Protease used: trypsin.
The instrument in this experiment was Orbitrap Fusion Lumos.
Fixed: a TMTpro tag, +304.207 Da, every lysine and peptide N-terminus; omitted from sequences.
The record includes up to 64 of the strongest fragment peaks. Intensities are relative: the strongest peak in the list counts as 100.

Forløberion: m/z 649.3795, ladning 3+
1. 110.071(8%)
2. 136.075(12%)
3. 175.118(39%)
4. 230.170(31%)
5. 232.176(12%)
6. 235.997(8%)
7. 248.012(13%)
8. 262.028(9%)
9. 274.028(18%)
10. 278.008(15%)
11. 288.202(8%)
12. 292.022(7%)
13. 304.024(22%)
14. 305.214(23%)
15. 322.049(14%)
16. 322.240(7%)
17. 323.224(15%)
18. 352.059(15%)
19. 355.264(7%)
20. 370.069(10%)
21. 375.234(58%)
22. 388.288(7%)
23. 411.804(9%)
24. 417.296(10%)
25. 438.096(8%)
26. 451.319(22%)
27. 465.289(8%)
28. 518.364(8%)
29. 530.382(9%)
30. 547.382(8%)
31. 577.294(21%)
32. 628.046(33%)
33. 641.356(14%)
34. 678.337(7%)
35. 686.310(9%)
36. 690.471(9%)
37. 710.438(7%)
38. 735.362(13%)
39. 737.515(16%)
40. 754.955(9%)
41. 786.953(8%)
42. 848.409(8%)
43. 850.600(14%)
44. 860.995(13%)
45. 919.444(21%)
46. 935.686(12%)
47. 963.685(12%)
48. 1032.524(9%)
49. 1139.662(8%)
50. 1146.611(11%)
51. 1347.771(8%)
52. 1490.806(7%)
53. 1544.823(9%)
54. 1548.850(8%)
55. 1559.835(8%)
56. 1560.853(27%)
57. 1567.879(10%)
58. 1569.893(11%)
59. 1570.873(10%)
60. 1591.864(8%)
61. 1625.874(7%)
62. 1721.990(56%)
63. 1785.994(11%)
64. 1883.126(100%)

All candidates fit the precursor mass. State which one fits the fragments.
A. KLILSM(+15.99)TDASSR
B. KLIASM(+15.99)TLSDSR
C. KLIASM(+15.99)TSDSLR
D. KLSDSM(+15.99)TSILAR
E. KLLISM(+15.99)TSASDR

(C)
The number of matched b and y ions is 4 for A, 6 for B, 8 for C, 3 for D and 4 for E.

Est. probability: 99%
Labelled peaks:
y(1): 175.118
y(2): 288.202
y(3): 375.234
y(5): 577.294
y(6): 678.337
b(1): 737.515
b(2): 850.600
b(3): 963.685
y(8)-CH4SO: 848.409
y(9)-CH4SO: 919.444
y(10)-CH4SO: 1032.524
a(3): 935.686
p-CH4SO^3: 628.046
whole tag: 305.214